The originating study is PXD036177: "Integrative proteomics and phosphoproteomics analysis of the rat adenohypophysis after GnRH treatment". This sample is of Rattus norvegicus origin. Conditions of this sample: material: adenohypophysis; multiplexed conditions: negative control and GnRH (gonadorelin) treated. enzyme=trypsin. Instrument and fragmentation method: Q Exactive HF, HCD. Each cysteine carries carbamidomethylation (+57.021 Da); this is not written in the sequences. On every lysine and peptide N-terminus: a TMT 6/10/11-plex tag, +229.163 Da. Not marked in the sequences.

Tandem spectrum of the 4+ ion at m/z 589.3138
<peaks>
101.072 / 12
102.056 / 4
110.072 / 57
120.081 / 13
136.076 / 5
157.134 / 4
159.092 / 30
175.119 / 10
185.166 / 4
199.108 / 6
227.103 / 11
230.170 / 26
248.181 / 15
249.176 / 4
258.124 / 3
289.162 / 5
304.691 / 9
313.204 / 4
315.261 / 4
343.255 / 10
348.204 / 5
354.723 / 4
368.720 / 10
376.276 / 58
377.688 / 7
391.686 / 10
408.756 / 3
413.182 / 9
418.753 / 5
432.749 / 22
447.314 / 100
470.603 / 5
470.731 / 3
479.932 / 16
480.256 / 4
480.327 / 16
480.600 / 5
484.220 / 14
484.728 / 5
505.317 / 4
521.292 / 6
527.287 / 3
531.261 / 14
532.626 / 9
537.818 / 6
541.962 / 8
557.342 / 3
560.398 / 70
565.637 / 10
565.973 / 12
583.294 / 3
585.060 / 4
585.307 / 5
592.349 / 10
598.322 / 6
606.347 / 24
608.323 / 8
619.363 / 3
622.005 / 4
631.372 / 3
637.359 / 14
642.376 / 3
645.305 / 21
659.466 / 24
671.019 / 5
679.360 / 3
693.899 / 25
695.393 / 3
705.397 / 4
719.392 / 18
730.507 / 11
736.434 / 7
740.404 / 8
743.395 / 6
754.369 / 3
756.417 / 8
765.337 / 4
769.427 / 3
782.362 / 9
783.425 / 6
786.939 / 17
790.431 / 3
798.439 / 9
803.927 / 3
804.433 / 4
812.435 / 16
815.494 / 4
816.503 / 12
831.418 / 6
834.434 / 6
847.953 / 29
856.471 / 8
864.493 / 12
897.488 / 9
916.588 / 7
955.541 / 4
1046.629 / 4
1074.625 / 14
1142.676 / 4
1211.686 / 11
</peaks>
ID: GEDNHWICKPWNLAR [0.99]
Chemical formula: C100[13C]8H162N28[15N]2O27S; Precursor error: +4.5 ppm; Share of listed intensity explained: 24%; Bond coverage: 8 of 14; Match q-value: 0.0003; Protein match: Tubulin tyrosine ligase like 12 (Ttll12, D4A1Q9); Protein positions: 455-469; Observed mass: 2353.226 Da; Residues the ladder does not order: G1-D3, P10-A14
Annotation:
  102.056 immonium E
  110.072 immonium H
  159.092 immonium W
  175.119 y1
  230.170 intact tag
  391.686 b5 2+
  484.728 b6 2+
  531.261 b3
  557.342 y7 2+
  585.060 prec-NH3 4+
  585.307 prec-NH3 4+ iso1
  637.359 y8 2+
  645.305 b4
  693.899 y9 2+
  754.369 a5
  756.417 y6
  765.337 b5-NH3
  782.362 b5
  786.939 y10 2+